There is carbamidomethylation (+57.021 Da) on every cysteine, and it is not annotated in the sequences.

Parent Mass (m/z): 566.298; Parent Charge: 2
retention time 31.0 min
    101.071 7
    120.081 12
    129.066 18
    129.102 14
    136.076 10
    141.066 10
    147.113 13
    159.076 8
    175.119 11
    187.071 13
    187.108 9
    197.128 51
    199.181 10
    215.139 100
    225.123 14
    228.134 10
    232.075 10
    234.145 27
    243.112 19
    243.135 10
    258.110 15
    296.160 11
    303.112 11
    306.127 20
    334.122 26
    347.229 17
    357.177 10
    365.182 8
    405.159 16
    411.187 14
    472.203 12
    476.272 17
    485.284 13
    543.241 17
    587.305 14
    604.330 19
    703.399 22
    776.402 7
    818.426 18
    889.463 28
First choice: EIADVQEISK
Estimated probability: 0.99
Modified residues: none; Molecular formula: C48H82N12O19; Monoisotopic mass: 1130.5819 Da; Explained intensity: 60%; Backbone bonds with an ion: 8 of 9; Protein: ATP synthase subunit d, mitochondrial (At3g52300, Q9FT52); Protein positions: 127-136; Taxon: Arabidopsis thaliana
Assigned peaks: imm. Q (101.07), y1-H2O+ (129.10), y1+ (147.11), internal-AD-CO (159.08), internal-AD (187.07), a2+ (215.14), b2-H2O+ (225.12), internal-VQ (228.13), y2+ (234.15), b2+ (243.14), internal-QE (258.11), b3-H2O+ (296.16), y3+ (347.23), internal-VQE (357.18), b4-H2O+ (411.19), internal-DVQE (472.20), y4+ (476.27), y5-NH3+ (587.31), y5+ (604.33), y6+ (703.40), y7+ (818.43), y8+ (889.46)

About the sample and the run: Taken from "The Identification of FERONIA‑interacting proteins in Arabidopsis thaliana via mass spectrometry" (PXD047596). Biological source: Arabidopsis thaliana. Proteolytic enzyme: trypsin. The peptide ions were fragmented by HCD; the mass spectrometer was Q Exactive HF-X.